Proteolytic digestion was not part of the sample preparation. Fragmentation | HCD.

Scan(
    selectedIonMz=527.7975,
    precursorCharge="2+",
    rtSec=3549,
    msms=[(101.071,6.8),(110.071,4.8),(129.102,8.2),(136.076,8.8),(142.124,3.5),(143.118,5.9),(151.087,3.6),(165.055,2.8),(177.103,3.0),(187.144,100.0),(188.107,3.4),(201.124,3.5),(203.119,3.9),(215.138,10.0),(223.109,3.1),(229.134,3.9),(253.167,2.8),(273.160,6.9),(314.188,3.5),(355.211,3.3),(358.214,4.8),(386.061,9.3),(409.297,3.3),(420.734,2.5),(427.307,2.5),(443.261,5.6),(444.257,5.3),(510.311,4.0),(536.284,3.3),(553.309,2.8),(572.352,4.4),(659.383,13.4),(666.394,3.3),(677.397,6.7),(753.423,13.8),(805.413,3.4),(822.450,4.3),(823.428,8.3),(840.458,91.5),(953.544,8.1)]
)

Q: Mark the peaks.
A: 553.309 -> y4; 666.394 -> y5; 753.423 -> y6; 840.458 -> y7; 420.734 -> y7^2; 953.544 -> y8; 215.138 -> b2; 536.284 -> y4-17; 822.450 -> y7-18; 823.428 -> y7-17; 187.144 -> a2; 201.124 -> int(LS); 444.257 -> int(SSIR); 136.076 -> imm(Y)

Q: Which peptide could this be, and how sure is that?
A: TLSSIRSKY
Est. probability: 99%

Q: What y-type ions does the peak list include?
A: y4, y5, y6, y7 and y8.

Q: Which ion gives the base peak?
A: The peak at m/z 187.144 is a2: the first 2 residues (TL), charge 1+, minus CO.